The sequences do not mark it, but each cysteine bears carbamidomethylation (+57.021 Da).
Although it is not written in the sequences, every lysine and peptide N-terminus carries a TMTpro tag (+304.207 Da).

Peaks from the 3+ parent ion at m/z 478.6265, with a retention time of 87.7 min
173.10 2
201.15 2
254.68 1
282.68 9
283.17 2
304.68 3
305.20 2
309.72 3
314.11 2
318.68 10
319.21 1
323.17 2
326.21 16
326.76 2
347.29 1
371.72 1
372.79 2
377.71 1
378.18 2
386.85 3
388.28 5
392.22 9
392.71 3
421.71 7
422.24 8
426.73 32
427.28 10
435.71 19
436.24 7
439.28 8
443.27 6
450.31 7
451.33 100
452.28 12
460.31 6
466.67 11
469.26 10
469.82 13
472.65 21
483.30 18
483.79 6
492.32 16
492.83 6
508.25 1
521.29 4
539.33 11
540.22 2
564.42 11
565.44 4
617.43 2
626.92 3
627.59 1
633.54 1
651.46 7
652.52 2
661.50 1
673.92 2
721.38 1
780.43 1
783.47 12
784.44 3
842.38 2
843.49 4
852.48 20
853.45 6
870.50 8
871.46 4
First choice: FSPFSLK
ID confidence: secure
Other candidates: nothing close
PTMs: only the fixed ones; Molecular formula: C57[13C]14H110N10[15N]4O16; Monoisotopic mass: 1432.8575 Da; Error: +0.1 ppm; Explained intensity: 61%; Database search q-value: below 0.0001; Source protein: Uncharacterized protein (KY5_2021, A0A291Q5P7); Protein positions: 87-93; Residues whose order the peaks leave open: F1-S2
Peak annotations: 282.68: y2^2+, 318.68: b3^2+, 326.21: y3^2+, 392.22: b4^2+, 426.73: b5-H2O^2+, 435.71: b5^2+, 439.28: y5-H2O^2+, 451.33: y1, 472.65: precursor-H2O^3+, 521.29: b2-H2O, 539.33: b2, 540.22: b2 isotope, 564.42: y2, 565.44: y2 isotope, 651.46: y3, 652.52: y3 isotope, 783.47: b4, 784.44: b4 isotope, 852.48: b5-H2O, 853.45: b5-H2O isotope, 870.50: b5, 871.46: b5 isotope

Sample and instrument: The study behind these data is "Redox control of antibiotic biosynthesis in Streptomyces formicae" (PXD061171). Sample from Streptomyces formicae. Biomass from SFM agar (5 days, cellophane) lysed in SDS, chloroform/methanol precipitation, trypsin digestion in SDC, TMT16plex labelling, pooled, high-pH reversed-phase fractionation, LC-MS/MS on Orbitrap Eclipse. Experimental condition: material: whole-cell biomass; medium: SFM agar; time: 5 days growth. The digest was prepared with trypsin. Which instrument and fragmentation? Orbitrap Eclipse and CID. Low-resolution MS/MS; allow 0.5 m/z on fragment masses.